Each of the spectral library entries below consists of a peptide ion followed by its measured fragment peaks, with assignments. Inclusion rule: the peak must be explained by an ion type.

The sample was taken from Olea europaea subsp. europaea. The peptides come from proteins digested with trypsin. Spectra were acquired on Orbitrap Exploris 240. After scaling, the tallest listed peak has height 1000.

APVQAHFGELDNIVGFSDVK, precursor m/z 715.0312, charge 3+
[120.081,490] <imm. F>
[130.087,158] <y_1-NH3+>
[141.104,126] <a_2+>
[147.113,205] <y_1+>
[157.099,147] <VG internal>
[169.097,488] <b_2+>
[246.181,296] <y_2+>
[268.167,172] <b_3+>
[448.235,174] <y_4+>
[469.233,126] <b_9++>
[583.290,177] <b_11++>
[640.306,332] <b_12++>
[652.332,598] <y_6+>
[751.399,1000] <b_7+>
[937.453,135] <b_9+>
[1165.565,151] <b_11+>
[1279.611,323] <b_12+>
Reliability: 0.99

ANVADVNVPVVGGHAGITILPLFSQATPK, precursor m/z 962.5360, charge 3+
[120.081,148] <imm. F>
[169.062,166] <b_2-NH3+>
[186.087,1000] <b_2+>
[186.123,104] <NV-CO internal>
[214.120,175] <NV internal>
[244.166,250] <y_2+>
[285.154,542] <b_3+>
[356.195,111] <b_4+>
[471.223,156] <b_5+>
[570.294,158] <b_6+>
[631.338,103] <y_6+>
[954.030,105] <y_19++>
[988.549,503] <y_9+>
[1052.109,792] <y_21++>
[1101.636,240] <y_10+>
[1158.659,191] <y_23++>
[1265.714,199] <y_25++>
[1301.218,113] <y_26++>
[1315.769,284] <y_12+>
[1485.870,205] <y_14+>
[1556.904,184] <y_15+>
Reliability: 0.99